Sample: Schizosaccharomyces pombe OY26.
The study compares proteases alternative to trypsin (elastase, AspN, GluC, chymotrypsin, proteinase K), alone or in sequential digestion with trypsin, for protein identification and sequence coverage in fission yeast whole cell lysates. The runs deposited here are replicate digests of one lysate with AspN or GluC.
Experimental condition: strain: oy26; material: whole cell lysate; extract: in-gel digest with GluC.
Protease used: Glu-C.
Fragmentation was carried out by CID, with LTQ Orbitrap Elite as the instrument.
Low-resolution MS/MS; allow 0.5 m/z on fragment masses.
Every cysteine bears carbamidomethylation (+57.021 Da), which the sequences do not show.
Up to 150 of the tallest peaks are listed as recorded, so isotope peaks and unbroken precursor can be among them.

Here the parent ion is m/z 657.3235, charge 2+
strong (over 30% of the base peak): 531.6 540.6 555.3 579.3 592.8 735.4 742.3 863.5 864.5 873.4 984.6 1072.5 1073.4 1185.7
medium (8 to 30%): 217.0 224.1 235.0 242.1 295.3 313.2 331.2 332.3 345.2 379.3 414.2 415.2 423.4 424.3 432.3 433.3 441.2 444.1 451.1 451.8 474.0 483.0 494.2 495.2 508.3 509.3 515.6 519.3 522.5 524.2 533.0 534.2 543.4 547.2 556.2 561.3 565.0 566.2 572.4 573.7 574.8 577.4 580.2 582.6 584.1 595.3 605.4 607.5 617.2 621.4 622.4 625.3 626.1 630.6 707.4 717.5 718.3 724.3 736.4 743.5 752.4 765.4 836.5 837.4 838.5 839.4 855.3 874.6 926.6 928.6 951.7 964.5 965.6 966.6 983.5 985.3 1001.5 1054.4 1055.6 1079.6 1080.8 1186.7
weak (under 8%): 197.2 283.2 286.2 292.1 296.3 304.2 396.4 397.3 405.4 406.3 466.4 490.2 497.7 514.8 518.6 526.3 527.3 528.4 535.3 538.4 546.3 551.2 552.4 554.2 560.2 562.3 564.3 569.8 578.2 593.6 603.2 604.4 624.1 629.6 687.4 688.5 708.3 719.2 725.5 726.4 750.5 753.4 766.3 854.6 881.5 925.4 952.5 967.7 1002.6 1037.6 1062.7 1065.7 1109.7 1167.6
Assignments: y2 +SE (235.0), y4 +TD (451.1), y5 +K (579.3), y6 +Y (742.3), y7 +M (873.4), y8 +Q (1001.5), y9 +A (1072.5), y10 +L (1185.7), b2 +KL (242.1), b3 +A (313.2), b4 +Q (441.2), b5 +M (572.4), b6 +Y (735.4), b7 +K (863.5), b8 +T (964.5), b9 +D (1079.6), y6-H2O (724.3), y7-H2O (855.3), y8-H2O (983.5), y10-H2O (1167.6), b2-H2O (224.1), b3-H2O (295.3), b4-NH3 (424.3), b5-NH3 (555.3), b5-NH3 M+1 (556.2), y5 M+1 (580.2), b6 M+1 (736.4), b7 M+1 (864.5), y7 M+1 (874.6), y8 M+1 (1002.6), y9 M+1 (1073.4), b9 M+1 (1080.8), y10 M+1 (1186.7)
ID: KLAQMYKTDSE (firm)
Modified residues: none
Molecular formula: C56H92N14O20S
Precursor error: -0.7 ppm
Observed mass: 1312.632 Da
Stretches of unproven order: S10-E11